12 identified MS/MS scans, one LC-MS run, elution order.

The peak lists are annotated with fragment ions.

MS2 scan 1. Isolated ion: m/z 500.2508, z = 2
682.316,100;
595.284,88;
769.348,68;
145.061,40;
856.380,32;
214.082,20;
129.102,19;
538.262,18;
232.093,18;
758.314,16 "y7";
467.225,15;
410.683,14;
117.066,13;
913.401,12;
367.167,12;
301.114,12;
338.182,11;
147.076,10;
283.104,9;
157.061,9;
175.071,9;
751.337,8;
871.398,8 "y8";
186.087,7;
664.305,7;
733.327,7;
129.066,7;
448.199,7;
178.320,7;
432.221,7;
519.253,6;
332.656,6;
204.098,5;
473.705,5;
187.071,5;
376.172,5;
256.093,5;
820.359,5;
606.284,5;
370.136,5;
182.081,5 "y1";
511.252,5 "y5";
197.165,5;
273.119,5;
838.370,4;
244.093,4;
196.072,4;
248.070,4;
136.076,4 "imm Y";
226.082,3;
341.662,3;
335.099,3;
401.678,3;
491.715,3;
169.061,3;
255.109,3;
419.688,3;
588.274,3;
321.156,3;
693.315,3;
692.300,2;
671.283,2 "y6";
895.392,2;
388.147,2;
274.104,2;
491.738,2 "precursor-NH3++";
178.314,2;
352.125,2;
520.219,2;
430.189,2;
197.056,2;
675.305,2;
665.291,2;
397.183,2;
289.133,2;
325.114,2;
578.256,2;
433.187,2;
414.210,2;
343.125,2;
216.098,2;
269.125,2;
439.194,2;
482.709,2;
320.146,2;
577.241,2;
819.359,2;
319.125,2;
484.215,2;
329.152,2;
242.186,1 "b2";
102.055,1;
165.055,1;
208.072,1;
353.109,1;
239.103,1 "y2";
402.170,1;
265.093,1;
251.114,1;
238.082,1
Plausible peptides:
  KISC[Carbamidomethyl]KGSGY, probability 90%

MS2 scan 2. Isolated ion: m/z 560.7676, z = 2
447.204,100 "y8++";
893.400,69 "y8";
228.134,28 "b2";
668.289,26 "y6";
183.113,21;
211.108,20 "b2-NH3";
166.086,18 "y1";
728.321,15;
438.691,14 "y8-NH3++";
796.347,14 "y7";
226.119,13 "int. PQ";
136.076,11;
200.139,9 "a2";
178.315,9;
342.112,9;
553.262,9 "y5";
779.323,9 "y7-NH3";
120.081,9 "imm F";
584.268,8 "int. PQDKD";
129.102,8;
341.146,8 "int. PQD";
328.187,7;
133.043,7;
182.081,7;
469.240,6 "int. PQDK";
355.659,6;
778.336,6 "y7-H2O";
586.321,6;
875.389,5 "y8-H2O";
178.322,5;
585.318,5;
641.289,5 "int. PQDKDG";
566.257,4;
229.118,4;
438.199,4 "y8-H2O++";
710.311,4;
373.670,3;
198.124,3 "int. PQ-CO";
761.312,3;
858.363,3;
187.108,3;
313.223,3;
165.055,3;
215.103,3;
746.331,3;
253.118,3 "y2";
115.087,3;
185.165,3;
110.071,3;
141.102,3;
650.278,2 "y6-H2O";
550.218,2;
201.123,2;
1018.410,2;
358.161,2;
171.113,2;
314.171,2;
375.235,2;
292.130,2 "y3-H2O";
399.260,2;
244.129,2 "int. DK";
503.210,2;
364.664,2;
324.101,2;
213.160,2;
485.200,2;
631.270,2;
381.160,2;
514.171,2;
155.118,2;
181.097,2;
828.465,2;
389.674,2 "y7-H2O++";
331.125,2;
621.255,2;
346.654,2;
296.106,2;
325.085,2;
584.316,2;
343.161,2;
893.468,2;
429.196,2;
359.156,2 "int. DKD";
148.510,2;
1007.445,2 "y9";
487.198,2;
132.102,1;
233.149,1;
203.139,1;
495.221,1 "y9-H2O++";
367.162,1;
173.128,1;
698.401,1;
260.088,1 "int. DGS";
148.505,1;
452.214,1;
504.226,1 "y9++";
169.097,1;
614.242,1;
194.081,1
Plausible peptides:
  LNPQDKDGSF, probability 99%

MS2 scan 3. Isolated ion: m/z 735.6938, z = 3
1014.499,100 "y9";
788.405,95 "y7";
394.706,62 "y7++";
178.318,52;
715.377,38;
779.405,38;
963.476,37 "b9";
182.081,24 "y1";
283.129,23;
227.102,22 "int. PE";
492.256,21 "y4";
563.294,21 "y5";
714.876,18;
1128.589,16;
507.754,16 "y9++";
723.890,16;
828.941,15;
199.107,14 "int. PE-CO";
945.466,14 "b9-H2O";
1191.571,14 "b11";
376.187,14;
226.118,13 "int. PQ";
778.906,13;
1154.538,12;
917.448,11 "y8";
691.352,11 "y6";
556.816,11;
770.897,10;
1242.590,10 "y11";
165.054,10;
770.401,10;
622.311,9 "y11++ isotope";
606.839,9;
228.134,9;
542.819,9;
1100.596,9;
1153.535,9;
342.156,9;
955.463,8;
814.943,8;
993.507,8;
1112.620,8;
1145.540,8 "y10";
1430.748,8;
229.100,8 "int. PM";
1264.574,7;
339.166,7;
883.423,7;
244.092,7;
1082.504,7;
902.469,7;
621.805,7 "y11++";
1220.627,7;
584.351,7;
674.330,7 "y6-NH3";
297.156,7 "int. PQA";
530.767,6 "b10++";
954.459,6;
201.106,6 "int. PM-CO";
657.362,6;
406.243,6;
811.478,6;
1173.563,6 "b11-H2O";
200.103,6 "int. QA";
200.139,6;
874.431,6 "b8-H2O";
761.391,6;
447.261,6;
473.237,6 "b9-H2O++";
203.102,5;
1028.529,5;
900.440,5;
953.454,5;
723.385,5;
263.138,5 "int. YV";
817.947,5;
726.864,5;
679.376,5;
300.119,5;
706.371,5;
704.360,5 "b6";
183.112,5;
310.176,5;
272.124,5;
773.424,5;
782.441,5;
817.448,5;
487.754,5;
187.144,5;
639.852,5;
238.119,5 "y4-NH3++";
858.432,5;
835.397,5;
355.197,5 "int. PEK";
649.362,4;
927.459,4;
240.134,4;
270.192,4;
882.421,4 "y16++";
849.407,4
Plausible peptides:
  SPEKYVTSAPMPEPQAPGRY, probability 99%
Apparently also in the isolation window: LREGKQVGSGVTTDQVQAEAKESGPTTY, 4+, precursor 734.87. Ions: b2 270.192, y2 283.129, b5 584.351, b7 811.478, y9 953.454, y10 1082.504, y11 1153.535

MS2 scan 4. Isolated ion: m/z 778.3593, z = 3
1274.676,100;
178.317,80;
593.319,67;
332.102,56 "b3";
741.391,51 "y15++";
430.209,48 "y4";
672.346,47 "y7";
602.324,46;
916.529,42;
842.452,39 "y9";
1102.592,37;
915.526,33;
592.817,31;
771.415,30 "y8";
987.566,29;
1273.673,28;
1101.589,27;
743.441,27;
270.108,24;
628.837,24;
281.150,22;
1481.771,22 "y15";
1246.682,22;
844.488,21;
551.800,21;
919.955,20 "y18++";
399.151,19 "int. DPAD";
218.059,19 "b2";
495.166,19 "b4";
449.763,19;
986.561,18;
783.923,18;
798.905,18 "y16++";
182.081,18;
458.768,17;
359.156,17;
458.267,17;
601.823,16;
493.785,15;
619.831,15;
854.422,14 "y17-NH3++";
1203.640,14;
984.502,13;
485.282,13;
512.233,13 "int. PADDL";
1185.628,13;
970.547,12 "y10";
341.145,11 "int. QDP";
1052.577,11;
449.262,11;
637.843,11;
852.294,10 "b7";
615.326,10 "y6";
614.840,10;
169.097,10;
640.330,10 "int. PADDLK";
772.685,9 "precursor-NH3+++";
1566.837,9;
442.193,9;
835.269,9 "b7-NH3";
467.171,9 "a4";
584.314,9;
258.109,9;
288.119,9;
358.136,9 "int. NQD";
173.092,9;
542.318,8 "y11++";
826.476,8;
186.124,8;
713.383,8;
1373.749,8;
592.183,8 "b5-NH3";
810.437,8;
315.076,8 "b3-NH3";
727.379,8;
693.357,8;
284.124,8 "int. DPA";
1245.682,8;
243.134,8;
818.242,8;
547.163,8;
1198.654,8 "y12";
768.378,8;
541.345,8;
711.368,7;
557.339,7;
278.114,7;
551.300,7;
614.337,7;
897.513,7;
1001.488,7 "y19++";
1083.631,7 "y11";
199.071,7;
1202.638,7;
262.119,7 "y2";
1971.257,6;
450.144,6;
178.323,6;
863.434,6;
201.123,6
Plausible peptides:
  C[Carbamidomethyl]GNYNQDPADDLKAVGGKPAGW, probability 99%

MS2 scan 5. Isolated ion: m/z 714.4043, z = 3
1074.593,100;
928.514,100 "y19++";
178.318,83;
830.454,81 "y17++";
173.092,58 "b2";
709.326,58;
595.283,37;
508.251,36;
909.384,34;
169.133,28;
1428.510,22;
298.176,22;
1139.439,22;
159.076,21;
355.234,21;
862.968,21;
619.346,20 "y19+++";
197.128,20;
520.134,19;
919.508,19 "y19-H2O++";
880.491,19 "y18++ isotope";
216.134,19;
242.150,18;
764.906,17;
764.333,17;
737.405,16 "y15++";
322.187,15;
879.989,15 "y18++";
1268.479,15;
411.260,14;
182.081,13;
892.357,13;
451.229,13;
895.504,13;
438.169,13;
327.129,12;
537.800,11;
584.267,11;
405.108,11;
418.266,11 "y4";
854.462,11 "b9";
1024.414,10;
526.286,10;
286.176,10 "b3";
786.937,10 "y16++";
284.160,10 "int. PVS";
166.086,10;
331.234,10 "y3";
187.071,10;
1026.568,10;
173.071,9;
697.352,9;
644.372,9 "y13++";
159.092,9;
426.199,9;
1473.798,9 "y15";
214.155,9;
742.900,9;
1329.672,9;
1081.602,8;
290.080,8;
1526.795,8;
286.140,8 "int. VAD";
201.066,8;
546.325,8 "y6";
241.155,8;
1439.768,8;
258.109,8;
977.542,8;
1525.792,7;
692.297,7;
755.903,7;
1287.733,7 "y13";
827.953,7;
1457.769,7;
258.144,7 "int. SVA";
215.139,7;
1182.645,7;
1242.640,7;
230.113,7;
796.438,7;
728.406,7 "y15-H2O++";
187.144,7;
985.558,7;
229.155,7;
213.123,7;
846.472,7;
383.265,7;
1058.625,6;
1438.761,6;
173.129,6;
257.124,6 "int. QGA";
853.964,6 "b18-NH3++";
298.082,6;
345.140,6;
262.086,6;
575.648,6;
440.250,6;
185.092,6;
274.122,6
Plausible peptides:
  TALPVSVADGRISVTQGASKAL, probability 90%

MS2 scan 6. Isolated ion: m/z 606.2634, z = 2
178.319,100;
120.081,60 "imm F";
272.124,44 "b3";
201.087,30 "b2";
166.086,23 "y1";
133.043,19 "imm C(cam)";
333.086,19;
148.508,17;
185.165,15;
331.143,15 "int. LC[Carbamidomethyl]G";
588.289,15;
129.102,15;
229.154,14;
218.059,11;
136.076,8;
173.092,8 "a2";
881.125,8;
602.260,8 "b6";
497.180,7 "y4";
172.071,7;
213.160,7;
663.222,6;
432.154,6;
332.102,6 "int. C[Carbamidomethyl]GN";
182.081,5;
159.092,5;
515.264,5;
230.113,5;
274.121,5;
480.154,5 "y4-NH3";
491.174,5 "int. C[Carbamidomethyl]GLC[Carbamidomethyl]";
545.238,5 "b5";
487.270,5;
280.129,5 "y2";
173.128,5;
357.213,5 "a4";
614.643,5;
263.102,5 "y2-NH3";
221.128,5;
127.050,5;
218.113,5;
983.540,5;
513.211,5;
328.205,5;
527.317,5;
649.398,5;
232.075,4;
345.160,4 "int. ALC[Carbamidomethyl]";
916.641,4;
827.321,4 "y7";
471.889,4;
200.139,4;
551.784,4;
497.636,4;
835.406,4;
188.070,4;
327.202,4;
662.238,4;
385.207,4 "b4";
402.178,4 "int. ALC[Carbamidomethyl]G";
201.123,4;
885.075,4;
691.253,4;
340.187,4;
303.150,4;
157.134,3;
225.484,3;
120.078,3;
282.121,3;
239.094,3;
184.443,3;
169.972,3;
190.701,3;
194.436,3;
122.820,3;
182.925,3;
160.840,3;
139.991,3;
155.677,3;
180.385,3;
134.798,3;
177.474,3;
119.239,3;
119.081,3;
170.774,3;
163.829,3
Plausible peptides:
  AEALC[Carbamidomethyl]GLC[Carbamidomethyl]GNF, probability 99%

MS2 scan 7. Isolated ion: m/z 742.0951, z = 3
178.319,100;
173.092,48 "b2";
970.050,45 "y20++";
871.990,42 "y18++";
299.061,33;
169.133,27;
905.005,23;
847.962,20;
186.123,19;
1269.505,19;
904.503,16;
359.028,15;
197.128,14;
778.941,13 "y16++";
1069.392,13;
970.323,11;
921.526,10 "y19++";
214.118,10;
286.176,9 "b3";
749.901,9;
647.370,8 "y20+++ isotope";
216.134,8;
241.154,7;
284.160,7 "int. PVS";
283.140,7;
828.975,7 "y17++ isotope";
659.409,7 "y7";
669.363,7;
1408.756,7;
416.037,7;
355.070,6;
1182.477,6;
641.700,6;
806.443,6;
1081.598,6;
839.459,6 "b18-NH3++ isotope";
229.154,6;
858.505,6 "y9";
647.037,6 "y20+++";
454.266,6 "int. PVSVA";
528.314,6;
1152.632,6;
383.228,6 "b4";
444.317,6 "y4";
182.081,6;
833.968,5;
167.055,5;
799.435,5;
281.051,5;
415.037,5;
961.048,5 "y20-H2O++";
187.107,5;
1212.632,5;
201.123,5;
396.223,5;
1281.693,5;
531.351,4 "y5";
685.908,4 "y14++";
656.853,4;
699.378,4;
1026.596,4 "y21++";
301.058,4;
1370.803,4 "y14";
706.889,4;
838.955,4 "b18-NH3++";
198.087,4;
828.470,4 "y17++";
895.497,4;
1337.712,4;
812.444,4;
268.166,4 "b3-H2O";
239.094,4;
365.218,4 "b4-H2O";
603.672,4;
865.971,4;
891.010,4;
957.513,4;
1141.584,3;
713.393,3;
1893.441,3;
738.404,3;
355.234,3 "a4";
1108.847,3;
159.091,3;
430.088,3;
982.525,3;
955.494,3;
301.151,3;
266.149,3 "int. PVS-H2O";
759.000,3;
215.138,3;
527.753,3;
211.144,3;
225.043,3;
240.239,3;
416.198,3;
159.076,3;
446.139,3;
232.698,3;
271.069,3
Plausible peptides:
  TALPVSVADGRISVAQGASKALL, probability 99%

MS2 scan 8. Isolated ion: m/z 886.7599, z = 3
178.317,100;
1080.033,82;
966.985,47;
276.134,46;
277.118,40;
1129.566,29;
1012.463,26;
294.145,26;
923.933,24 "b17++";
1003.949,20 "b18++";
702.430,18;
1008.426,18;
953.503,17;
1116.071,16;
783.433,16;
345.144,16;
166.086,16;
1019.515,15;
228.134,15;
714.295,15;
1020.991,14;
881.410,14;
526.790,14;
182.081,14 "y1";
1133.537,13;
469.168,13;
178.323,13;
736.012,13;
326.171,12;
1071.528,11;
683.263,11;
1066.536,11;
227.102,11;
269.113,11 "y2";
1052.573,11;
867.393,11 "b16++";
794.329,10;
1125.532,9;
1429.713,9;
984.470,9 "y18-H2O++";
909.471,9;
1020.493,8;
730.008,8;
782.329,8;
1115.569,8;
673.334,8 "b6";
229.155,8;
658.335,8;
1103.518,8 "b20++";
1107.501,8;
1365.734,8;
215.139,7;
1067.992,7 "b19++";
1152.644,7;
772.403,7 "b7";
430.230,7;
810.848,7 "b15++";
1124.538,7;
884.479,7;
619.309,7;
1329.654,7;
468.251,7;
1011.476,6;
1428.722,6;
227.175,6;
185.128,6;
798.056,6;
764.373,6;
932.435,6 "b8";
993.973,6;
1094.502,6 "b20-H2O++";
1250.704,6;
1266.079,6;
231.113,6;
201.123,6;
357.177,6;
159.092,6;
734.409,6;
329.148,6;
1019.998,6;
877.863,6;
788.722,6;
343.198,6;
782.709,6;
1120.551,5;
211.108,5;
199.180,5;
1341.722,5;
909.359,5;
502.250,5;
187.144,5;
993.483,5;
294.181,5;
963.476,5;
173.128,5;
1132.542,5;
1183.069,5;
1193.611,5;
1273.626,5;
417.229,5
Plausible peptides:
  KGC[Carbamidomethyl]VLDVC[Carbamidomethyl]MGGGDRDILC[Carbamidomethyl]KALASY, probability 90%

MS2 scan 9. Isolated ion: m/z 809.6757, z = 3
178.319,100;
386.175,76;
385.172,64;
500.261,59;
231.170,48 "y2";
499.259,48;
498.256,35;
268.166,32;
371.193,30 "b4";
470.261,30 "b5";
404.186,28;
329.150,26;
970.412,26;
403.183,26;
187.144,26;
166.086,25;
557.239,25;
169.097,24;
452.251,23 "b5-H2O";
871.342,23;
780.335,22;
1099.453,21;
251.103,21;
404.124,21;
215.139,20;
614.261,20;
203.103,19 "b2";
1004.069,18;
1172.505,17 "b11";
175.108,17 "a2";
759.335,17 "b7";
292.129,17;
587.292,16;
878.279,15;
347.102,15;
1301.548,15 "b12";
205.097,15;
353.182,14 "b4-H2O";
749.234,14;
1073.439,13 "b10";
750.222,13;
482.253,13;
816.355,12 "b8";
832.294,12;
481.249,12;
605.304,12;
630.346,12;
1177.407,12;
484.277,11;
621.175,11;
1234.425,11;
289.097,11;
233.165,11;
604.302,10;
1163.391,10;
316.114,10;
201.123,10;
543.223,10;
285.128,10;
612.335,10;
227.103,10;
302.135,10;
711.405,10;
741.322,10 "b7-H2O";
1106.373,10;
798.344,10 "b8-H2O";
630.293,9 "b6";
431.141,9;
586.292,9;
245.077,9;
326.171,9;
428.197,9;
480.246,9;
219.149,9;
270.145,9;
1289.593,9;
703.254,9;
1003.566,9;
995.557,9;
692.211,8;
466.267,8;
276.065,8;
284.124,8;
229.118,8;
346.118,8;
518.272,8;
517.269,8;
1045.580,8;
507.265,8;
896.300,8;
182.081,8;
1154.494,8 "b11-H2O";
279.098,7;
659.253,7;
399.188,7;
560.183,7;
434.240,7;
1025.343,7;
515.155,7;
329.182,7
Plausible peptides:
  TTPAVC[Carbamidomethyl]EGPC[Carbamidomethyl]VEGC[Carbamidomethyl]QC[Carbamidomethyl]DAGFVL, probability 90%

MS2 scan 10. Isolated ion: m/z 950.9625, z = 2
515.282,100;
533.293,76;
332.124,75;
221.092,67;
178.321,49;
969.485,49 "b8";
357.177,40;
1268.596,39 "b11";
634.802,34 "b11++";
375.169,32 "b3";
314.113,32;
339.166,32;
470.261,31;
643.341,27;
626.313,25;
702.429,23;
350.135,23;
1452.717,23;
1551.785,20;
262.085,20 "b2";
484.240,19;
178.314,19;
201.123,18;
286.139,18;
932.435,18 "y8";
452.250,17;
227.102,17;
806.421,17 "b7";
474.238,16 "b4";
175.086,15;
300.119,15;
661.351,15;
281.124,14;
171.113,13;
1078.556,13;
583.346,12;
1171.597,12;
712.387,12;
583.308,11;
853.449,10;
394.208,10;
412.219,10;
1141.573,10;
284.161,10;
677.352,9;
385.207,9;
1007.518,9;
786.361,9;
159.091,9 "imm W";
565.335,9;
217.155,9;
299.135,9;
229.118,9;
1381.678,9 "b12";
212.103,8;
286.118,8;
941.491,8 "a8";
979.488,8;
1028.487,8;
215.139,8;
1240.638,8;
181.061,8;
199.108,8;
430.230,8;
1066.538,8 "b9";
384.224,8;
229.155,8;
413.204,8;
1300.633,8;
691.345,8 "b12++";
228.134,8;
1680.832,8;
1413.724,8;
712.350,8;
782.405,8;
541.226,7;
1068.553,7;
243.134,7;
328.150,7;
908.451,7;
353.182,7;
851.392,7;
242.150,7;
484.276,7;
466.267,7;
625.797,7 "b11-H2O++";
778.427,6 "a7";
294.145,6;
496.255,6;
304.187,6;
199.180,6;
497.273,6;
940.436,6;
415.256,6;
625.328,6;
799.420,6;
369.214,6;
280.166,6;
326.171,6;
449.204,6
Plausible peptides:
  TC[Carbamidomethyl]LVKGFYPSDISVEW, probability 99%

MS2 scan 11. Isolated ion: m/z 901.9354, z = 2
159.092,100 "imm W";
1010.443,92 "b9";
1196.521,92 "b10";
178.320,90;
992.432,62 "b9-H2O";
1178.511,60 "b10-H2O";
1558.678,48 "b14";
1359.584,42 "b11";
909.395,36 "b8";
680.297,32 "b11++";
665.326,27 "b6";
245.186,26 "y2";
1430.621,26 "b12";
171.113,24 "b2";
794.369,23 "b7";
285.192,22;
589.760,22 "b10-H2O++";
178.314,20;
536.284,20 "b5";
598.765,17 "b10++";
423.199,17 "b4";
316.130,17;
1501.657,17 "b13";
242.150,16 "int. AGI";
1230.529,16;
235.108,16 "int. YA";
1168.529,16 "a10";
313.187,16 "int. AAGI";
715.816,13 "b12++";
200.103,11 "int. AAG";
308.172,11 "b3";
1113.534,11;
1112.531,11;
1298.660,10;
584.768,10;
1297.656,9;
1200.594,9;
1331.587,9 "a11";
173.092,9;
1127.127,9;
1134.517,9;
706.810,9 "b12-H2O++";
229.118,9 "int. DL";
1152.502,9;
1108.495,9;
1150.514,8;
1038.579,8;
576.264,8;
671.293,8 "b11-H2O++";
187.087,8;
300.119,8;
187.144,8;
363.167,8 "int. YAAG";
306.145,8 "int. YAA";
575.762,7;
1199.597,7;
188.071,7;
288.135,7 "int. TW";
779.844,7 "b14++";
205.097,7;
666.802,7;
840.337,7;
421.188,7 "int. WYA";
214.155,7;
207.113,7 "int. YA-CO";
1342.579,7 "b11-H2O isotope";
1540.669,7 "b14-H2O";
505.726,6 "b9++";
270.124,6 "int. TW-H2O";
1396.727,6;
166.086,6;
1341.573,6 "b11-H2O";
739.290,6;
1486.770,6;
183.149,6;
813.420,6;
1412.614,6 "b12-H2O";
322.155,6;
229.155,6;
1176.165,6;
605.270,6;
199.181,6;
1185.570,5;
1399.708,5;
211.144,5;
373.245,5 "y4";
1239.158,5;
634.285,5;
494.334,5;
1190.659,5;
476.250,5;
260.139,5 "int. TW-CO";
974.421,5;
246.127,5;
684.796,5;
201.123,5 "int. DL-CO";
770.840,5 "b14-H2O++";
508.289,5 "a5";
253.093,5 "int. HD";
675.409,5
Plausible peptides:
  AVHDLEEDTWYAAGIL, probability 99%

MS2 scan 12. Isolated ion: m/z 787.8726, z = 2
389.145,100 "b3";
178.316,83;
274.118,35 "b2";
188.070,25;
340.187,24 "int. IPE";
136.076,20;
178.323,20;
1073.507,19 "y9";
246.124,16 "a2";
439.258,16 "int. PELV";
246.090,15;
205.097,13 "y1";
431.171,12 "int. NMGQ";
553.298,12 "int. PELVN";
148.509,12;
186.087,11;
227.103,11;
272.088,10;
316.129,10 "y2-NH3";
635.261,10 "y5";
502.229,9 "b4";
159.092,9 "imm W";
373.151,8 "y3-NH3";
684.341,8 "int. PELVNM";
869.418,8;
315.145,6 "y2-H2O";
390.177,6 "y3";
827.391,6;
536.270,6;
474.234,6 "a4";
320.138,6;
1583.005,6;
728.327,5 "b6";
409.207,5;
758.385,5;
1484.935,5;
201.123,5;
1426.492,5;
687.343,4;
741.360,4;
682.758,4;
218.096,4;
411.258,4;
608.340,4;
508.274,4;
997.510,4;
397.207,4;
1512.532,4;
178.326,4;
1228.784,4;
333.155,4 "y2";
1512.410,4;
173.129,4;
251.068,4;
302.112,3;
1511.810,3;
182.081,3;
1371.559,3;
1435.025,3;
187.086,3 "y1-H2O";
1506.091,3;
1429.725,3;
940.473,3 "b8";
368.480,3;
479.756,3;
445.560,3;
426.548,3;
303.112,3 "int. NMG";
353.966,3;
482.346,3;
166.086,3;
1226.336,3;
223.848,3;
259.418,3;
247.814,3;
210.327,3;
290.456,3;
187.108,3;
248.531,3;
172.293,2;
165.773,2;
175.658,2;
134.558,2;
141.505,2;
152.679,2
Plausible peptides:
  SWDIPELVNMGQW, probability 98%

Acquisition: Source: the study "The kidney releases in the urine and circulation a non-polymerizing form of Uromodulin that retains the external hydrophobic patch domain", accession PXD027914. Sample from Homo sapiens. Experimental condition: method: Orbitrap Fusion Lumos, chymotrypsin digest, EThcD. Peptides were generated by digestion with chymotrypsin. Fragmentation = HCD.